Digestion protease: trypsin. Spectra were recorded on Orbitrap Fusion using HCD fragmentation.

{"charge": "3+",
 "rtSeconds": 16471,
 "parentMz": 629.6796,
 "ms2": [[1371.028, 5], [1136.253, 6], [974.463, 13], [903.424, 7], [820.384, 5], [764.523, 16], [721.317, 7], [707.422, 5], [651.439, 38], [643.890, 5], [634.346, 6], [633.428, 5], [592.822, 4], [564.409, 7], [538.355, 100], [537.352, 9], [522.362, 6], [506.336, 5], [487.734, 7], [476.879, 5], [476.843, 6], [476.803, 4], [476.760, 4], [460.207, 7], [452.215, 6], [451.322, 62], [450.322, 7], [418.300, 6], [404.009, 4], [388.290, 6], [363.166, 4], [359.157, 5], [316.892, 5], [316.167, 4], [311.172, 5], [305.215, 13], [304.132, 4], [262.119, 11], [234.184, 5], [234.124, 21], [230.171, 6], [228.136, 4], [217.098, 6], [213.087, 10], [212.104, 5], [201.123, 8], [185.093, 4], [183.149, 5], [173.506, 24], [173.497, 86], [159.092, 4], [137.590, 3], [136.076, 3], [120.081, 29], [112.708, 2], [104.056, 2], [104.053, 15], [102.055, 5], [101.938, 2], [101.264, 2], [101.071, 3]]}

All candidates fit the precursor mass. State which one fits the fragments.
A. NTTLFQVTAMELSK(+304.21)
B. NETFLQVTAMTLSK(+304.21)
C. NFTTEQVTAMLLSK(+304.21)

Option C, NFTTEQVTAMLLSK(+304.21). Matched b and y ions stand at 3 for A, 3 for B and 8 for C.

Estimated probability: 99%
Ion assignments: [(101.071, "immonium Q"), (102.055, "immonium E"), (104.053, "immonium M"), (120.081, "immonium F"), (201.123, "int(VT)"), (228.136, "int(QV)"), (234.124, "a(2)"), (262.119, "b(2)"), (304.132, "int(TAM)"), (305.215, "intact tag"), (359.157, "int(TEQ)"), (363.166, "b(3)"), (451.322, "y(1)"), (460.207, "int(TTEQ)"), (538.355, "y(2)"), (633.428, "y(3)-H2O"), (651.439, "y(3)"), (721.317, "b(6)"), (764.523, "y(4)"), (820.384, "b(7)"), (903.424, "b(8)-H2O"), (974.463, "b(9)-H2O")]